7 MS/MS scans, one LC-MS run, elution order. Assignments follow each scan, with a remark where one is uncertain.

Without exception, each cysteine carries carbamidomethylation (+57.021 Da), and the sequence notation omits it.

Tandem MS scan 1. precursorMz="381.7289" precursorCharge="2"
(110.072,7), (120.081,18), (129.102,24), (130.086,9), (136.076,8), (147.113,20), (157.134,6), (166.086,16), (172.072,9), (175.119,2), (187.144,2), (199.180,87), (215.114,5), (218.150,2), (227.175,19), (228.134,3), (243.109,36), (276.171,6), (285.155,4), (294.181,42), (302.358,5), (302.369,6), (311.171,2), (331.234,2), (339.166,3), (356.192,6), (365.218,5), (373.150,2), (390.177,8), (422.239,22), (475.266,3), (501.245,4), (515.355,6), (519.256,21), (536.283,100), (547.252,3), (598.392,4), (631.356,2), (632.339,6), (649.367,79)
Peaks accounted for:
147.113,y1+ +K
294.181,y2+ +F
365.218,y3+ +A
422.239,y4+ +G
536.283,y5+ +N
649.367,y6+ +L
227.175,b2+ +IL
129.102,y1-H2O+
130.086,y1-NH3+
276.171,y2-H2O+
519.256,y5-NH3+
632.339,y6-NH3+
199.180,a2+
172.072,internal-NG
228.134,internal-LN
243.109,internal-NGA
285.155,internal-LNG
356.192,internal-LNGA
390.177,internal-NGAF
120.081,F immonium
Assignment: ILNGAFK
Match confidence: near certain

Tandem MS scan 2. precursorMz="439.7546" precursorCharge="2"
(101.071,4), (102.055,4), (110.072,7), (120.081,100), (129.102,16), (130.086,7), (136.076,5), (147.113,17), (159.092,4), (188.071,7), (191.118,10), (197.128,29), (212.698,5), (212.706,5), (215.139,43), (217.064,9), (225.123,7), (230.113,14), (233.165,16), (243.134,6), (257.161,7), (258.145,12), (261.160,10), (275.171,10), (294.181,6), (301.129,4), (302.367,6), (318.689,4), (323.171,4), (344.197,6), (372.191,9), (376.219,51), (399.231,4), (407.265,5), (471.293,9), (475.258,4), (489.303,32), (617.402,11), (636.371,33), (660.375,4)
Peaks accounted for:
147.113,y1+ +K
275.171,y2+ +Q
376.219,y3+ +T
489.303,y4+ +L
636.371,y5+ +F
318.689,y5++
243.134,b2+ +EL
129.102,y1-H2O+
130.086,y1-NH3+
257.161,y2-H2O+
258.145,y2-NH3+
471.293,y4-H2O+
225.123,b2-H2O+
372.191,b3-H2O+
102.055,a1+
215.139,a2+
230.113,internal-TQ
233.165,internal-LF-CO
261.160,internal-LF
101.071,Q immonium
120.081,F immonium
Assignment: ELFLTQK
Match confidence: very likely

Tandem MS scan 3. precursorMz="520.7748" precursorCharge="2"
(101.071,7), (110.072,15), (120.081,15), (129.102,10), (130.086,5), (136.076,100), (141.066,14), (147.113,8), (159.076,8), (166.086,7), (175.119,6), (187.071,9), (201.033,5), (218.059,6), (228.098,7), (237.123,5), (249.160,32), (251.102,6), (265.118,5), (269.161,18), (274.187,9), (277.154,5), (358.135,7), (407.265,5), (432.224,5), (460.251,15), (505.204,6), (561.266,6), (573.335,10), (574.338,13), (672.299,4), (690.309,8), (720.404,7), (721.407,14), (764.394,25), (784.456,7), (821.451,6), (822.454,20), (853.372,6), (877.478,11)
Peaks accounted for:
147.113,y1+ +K
407.265,y3+ +FI
764.394,y6+ +NNE
877.478,y7+ +L
277.154,b2+ +YL
129.102,y1-H2O+
130.086,y1-NH3+
249.160,a2+
358.135,internal-NNE
505.204,internal-NNEF
120.081,F immonium
136.076,Y immonium
Assignment: YLNNEFIK
Match confidence: likely

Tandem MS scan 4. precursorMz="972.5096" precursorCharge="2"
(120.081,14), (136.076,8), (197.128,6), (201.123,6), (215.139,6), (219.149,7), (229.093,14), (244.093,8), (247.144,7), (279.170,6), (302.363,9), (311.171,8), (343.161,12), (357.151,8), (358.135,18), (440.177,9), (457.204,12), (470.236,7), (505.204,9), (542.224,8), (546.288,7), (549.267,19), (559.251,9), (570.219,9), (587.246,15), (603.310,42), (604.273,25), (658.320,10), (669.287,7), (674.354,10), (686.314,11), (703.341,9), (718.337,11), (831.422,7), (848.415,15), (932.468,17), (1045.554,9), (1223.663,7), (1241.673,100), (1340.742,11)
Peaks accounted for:
546.288,y6+
603.310,y7+ +G
718.337,y8+ +D
831.422,y9+ +L
932.468,y10+ +T
1045.554,y11+ +I
1241.673,y13+ +PV
1340.742,y14+ +V
247.144,b2+ +VF
604.273,b5+ +NNE
703.341,b6+ +V
1223.663,y13-H2O+
587.246,b5-NH3+
686.314,b6-NH3+
219.149,a2+
197.128,internal-VP
215.139,internal-IT
229.093,internal-NN
244.093,internal-NE
343.161,internal-NEV
358.135,internal-NNE
457.204,internal-NNEV
505.204,internal-FNNE
120.081,F immonium
Assignment: VFNNEVPVITLDGPSGTGK
Match confidence: near certain

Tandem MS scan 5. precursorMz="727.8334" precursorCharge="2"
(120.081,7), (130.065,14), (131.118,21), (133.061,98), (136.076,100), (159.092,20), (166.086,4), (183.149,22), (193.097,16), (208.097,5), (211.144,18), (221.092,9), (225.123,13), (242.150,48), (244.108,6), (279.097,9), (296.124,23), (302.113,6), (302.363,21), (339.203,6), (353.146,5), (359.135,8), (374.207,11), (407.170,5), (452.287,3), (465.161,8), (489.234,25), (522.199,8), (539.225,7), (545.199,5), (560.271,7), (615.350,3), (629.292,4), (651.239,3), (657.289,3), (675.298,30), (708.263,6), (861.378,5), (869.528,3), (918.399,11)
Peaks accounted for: none made
Assignment: no reliable match

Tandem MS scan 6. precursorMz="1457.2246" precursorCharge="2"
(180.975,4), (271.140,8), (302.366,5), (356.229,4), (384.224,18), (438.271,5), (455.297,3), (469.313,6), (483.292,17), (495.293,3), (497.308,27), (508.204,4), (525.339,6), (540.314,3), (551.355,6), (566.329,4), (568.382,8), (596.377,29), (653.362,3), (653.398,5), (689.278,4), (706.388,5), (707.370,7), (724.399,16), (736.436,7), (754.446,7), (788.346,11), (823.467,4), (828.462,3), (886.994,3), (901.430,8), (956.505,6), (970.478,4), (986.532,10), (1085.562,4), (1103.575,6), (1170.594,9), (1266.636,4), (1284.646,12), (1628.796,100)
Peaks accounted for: none made
Assignment: unassigned

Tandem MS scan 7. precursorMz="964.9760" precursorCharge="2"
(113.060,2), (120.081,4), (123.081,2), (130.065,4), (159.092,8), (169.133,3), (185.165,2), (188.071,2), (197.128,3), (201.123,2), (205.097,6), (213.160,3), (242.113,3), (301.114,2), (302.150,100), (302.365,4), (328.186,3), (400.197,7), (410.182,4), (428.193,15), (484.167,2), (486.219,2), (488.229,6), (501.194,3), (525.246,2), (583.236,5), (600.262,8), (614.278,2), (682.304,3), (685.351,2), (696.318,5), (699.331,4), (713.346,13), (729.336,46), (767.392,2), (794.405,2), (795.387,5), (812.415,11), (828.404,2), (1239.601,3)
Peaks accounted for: none made
Assignment: unassigned

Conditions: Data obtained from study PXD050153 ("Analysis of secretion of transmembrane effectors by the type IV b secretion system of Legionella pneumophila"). The biological material was derived from Legionella pneumophila. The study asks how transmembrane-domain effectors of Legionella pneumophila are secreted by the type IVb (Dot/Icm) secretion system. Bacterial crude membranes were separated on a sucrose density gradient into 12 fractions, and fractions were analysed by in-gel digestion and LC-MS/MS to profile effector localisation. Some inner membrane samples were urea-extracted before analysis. Proteins were proteolysed with trypsin. Fragmentation by HCD; spectra measured on Q Exactive.